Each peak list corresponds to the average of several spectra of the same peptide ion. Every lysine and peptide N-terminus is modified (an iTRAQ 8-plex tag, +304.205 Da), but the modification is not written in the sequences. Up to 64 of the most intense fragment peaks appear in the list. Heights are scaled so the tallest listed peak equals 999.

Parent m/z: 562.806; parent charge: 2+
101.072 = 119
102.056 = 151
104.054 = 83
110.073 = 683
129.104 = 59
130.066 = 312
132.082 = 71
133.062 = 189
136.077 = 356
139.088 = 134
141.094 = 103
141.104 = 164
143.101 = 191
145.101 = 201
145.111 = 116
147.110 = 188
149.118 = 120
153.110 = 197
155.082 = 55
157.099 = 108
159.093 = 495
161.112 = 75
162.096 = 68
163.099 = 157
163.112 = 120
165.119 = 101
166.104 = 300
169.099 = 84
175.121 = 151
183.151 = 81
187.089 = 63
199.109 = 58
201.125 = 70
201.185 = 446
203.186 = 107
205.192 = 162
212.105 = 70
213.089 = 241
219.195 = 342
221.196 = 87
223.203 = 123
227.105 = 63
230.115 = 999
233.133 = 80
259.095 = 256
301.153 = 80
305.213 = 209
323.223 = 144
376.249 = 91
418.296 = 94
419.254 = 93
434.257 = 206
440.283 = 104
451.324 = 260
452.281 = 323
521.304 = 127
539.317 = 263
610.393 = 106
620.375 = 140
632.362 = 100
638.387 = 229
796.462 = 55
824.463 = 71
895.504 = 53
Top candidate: FSVWAPN
Confidence: 99%
PTMs: only the fixed ones
Elemental formula: C47[13C]7H77N12[15N]O13
Monoisotopic mass: 1123.5969 Da
Intensity explained: 33%
Protein's organism: Escherichia coli
Residues whose order the peaks leave open: none
Marked peaks: y1+ at 133.062, imm(W) at 159.093, y2-H2O+ at 212.105, y2-NH3+ at 213.089, y2+ at 230.115, y3+ at 301.153, intact tag at 305.213, b1+ at 452.281, b2-H2O+ at 521.304, b2+ at 539.317, a3+ at 610.393, b3-H2O+ at 620.375, b3+ at 638.387, a4+ at 796.462, b4+ at 824.463, b5+ at 895.504

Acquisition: Sample source (organism): Escherichia coli. Dissociation method: HCD.